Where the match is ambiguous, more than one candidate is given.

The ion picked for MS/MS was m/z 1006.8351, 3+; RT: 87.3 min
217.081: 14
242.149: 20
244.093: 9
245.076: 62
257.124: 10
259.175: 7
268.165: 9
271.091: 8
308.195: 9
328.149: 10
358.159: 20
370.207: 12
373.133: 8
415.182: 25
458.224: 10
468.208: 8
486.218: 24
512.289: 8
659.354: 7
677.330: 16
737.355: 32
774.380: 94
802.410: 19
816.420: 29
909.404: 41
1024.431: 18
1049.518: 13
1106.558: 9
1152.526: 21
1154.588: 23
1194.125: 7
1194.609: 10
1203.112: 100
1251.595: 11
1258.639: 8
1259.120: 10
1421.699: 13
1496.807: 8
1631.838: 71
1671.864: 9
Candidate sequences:
1) DELGAQPPLGFFDPLGLVKDGDQATFDR - 99%
Modifications: none
Chemical formula: C136H204N34O44
Intensity explained: 75%
Backbone bonds with an ion: 14 of 27
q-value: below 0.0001
Precursor neutral mass: 3017.483 Da
Fragment matches:
217.081  a2
242.149  internal LGA
244.093  internal DQ
245.076  b2
257.124  internal GAQ
268.165  internal PLG
308.195  internal PPL
358.159  b3
370.207  internal LGAQ
415.182  b4
458.224  a5
468.208  b5-H2O
486.218  b5
512.289  internal PPLGF
659.354  internal PPLGFF
677.330  internal PLGFFD
737.355  y6
816.420  y15²⁺
909.404  y8
1024.431  y9
1049.518  y19²⁺
1152.526  y10
1154.588  y21²⁺
1203.112  y22²⁺
1251.595  y11
1421.699  y13
1631.838  y15

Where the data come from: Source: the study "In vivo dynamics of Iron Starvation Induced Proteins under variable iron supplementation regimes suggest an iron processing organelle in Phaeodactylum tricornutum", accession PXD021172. The sample derives from Phaeodactylum tricornutum. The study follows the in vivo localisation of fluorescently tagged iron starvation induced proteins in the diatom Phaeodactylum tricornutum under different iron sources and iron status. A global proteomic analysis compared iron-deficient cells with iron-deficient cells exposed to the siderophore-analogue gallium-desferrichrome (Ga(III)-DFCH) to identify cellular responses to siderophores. The sample: material: cells. Enzyme: trypsin. The instrument was Q Exactive Plus.